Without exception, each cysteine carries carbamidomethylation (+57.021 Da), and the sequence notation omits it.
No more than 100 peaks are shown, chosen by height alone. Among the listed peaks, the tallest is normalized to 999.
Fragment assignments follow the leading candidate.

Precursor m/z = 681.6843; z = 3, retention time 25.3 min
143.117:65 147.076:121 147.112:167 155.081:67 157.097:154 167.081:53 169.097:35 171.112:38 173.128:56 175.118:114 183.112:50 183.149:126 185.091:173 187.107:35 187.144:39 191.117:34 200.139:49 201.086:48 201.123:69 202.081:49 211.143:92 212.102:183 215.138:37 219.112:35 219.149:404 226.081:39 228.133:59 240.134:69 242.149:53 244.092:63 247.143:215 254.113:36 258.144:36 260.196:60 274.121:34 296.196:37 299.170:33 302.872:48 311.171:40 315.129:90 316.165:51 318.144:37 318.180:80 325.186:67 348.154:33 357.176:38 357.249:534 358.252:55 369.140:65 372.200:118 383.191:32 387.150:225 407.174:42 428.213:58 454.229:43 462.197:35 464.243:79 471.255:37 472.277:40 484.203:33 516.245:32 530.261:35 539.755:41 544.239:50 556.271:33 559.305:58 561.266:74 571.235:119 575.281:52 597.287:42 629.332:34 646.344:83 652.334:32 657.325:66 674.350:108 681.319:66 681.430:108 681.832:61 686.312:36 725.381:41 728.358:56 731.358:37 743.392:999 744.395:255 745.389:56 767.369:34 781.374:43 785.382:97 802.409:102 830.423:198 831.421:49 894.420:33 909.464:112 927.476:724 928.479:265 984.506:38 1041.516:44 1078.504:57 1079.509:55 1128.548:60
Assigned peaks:
ion	m/z
int. GL-CO	143.117
y1	147.112
int. PS-CO	157.097
int. PS-H2O	167.081
int. GL	171.112
int. LS-CO	173.128
int. LS-H2O	183.112
int. PI-CO	183.149
int. PS	185.091
int. FA-CO	191.117
int. NL-CO	200.139
int. AE	201.086
int. LS	201.123
int. SN	202.081
int. PI	211.143
int. NP	212.102
int. FA	219.112
a2	219.149
int. EN-H2O	226.081
int. NL	228.133
int. GLS-H2O	240.134
int. LAG	242.149
int. EN	244.092
b2	247.143
int. GLS	258.144
y2	260.196
int. NLA	299.170
int. AEN	315.129
b3	318.180
int. FAE	348.154
int. ENL	357.176
y3	357.249
y3 M+1	358.252
y7++	372.200
int. PSSD	387.150
int. AENL	428.213
int. FAEN	462.197
y9++	464.243
y4	472.277
int. PSSDP	484.203
b5-NH3	544.239
y11-NH3++	556.271
y5	559.305
b5	561.266
int. PSPSSD	571.235
int. PSSDPI	597.287
y6	646.344
b6-NH3	657.325
b6	674.350
y7-H2O	725.381
b7-NH3	728.358
y7	743.392
y7 M+1	744.395
b8-NH3	785.382
b8	802.409
y8	830.423
y8 M+1	831.421
y9-H2O	909.464
y9	927.476
y9 M+1	928.479
b10-H2O	984.506
y10	1041.516
y11	1128.548
Ranked matches:
- VFAENLAGLSNPSPSSDPIK	firm, 99%
Formula: C90H143N23O31 | Calculated mass: 2042.0320 Da | Mass error: -0.5 ppm | Share of listed intensity explained: 81% | Backbone bonds with an ion: 16 of 19 | Species: Mus musculus

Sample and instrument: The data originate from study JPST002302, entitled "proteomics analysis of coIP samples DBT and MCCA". Species of origin: Mus musculus. Recorded for this sample: treatment: anti-MCCA antibody pull-down. Protein cleavage by trypsin. The mass spectrometer used was Q Exactive, with HCD as the fragmentation method.